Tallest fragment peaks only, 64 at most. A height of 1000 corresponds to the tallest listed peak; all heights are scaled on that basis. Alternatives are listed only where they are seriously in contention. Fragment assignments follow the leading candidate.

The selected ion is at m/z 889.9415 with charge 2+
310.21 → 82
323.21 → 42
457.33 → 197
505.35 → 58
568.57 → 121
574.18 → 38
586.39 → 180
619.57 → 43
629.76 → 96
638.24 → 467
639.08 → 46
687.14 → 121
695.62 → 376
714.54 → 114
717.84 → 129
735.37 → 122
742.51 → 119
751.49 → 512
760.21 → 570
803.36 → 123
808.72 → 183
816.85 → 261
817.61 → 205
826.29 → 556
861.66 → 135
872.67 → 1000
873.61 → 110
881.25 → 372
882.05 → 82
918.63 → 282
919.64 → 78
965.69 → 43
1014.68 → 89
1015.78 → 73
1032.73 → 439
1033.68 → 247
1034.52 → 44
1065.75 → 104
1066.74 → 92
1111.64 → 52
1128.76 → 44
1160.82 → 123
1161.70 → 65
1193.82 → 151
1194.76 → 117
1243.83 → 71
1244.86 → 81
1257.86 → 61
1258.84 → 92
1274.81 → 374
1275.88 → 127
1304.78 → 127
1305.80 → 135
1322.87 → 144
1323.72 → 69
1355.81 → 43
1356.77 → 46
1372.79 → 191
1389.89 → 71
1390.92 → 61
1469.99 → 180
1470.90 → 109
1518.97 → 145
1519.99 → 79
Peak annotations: 457.33 is y(3), 586.39 is y(4), 714.54 is y(5), 861.66 is y(6), 1032.73 is y(8), 1160.82 is y(9), 1274.81 is y(10), 638.24 is y(10)++, 1389.89 is y(11), 695.62 is y(11)++, 1518.97 is y(12), 760.21 is y(12)++, 816.85 is y(13)++, 505.35 is b(4), 619.57 is b(5), 1065.75 is b(9), 1193.82 is b(10), 1322.87 is b(11), 1469.99 is b(12), 1014.68 is y(8)-H2O, 1257.86 is y(10)-NH3, 1372.79 is y(11)-NH3, 1304.78 is b(11)-H2O, 1305.80 is b(11)-NH3, 918.63 is y(7) or b(8), 881.25 is p-H2O++, 1015.78 is y(8)-H2O isotope, 1033.68 is y(8) isotope, 1161.70 is y(9) isotope, 1194.76 is b(10) isotope, 1275.88 is y(10) isotope, 1323.72 is b(11) isotope, 1390.92 is y(11) isotope, 1470.90 is b(12) isotope, 1519.99 is y(12) isotope
Match: FIEDNKNGFKEFYK
Reliability: 0.99
Other candidates: none close
Modifications: none | Explained intensity: 59% | Backbone bonds with an ion: 11 of 13 | Source protein: Ketol-acid reductoisomerase (NADP(+)) (ilvC, A6QIQ2) | Protein positions: 290-303 | Taxon: Staphylococcus aureus | Neutral mass: 1777.868 Da

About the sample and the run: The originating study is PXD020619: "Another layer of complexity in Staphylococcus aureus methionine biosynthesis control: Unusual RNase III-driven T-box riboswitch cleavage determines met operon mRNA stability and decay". Sample: Staphylococcus aureus subsp. aureus str. Newman. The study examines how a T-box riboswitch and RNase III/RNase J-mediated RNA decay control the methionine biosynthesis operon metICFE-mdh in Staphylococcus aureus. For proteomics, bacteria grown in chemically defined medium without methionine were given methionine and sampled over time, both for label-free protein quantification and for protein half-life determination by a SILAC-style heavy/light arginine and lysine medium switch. Experimental condition: strain: Newman; material: cells; medium: chemically defined medium without methionine; treatment: methionine addition after methionine deprivation; dose: 10 mM methionine. Digested with trypsin. Low-resolution MS/MS; allow 0.5 m/z on fragment masses.